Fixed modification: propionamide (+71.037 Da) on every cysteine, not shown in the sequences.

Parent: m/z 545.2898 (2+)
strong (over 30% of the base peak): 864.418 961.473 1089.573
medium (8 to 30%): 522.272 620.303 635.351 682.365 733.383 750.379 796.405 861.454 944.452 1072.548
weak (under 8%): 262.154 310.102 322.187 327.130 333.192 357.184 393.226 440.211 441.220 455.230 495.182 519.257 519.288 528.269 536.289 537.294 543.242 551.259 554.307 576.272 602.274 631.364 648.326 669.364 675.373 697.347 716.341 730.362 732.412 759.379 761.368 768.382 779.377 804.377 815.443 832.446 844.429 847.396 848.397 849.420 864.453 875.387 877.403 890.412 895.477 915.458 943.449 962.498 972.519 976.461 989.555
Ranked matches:
1. KPNDLEAFR - very strong
Mods: none
Molecular formula: C48H76N14O15
Precursor error: +3.3 ppm
Share of listed intensity explained: 55%
Protein's organism: Homo sapiens
Neutral mass: 1088.565 Da
Annotation: 322.19 y2, 327.13 internal PND, 393.23 y3, 440.21 internal PNDL, 455.23 b4, 522.27 y4, 536.29 p-H2O++, 635.35 y5, 697.35 b6, 750.38 y6, 768.38 b7, 847.40 y7-NH3, 864.42 y7, 915.46 b8, 943.45 y8-H2O, 944.45 y8-NH3, 961.47 y8, 1089.57 p

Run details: The sample was sourced from Homo sapiens. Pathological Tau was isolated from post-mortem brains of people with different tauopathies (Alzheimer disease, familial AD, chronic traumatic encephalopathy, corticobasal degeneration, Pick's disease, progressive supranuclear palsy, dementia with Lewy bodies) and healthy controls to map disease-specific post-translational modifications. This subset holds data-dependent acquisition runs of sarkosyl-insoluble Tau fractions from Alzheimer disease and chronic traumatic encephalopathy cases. Conditions of this sample: material: cerebral cortex; clinical group: Alzheimer disease; extract: sarkosyl-insoluble fraction. Proteins were cut into peptides with trypsin. Instrument: timsTOF Pro.